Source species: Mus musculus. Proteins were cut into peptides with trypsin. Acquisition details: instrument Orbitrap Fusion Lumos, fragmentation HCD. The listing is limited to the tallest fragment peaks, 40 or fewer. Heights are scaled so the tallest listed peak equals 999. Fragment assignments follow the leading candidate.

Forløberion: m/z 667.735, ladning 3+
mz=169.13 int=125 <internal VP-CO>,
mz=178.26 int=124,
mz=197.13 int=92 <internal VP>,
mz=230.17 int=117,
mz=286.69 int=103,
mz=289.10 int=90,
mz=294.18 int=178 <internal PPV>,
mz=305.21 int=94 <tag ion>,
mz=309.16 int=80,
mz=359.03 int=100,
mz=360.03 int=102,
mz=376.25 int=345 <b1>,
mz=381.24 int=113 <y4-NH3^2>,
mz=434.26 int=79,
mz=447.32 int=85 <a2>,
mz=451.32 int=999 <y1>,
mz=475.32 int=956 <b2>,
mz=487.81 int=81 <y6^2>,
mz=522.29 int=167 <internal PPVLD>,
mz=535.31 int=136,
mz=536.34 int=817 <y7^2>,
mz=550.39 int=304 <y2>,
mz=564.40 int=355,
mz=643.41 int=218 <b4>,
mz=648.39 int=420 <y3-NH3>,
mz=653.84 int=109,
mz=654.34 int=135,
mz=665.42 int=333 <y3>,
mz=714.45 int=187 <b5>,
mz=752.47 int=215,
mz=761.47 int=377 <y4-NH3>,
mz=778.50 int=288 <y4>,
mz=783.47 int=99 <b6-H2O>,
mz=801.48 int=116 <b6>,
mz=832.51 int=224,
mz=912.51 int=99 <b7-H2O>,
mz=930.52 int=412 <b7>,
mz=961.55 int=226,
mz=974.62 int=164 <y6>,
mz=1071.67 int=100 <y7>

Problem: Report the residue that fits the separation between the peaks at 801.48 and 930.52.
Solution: Spacing 129.04 -> glutamate (E), residue mass 129.04.

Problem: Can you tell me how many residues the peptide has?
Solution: 14 residues.

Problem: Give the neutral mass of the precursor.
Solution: 2000.183 Da = 3 × (m/z − 1.00728).

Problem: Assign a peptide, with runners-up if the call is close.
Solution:
1) [TMTpro]-AVPAASEPPVLDVK[TMTpro] - 99%